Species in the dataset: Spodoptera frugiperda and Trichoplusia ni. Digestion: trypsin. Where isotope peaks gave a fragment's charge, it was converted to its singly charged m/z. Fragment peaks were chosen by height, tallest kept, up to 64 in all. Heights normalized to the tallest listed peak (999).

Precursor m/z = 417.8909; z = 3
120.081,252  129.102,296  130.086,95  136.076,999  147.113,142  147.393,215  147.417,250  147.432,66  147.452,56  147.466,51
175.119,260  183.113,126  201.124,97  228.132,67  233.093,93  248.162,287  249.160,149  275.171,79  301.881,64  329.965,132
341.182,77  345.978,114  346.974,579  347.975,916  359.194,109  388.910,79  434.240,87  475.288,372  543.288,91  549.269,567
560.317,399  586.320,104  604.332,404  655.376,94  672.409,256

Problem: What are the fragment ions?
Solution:
147.113: y1+ +K
248.162: y2+ +T
475.288: y4+ +VQ
604.332: y5+ +E
434.240: b4+
549.269: b5+ +D
129.102: y1-H2O+
130.086: y1-NH3+
359.194: y3-NH3+
586.320: y5-H2O+
183.113: b2-NH3+
136.076: imm. Y

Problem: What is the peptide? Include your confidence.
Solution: KAAYDVEVQTK
Certainty: 0.99

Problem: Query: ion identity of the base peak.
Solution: m/z 136.076 corresponds to imm. Y, i.e. the immonium ion of tyrosine.

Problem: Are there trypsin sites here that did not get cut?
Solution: The sequence shows 1: after K1.

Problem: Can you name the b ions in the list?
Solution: b4 and b5.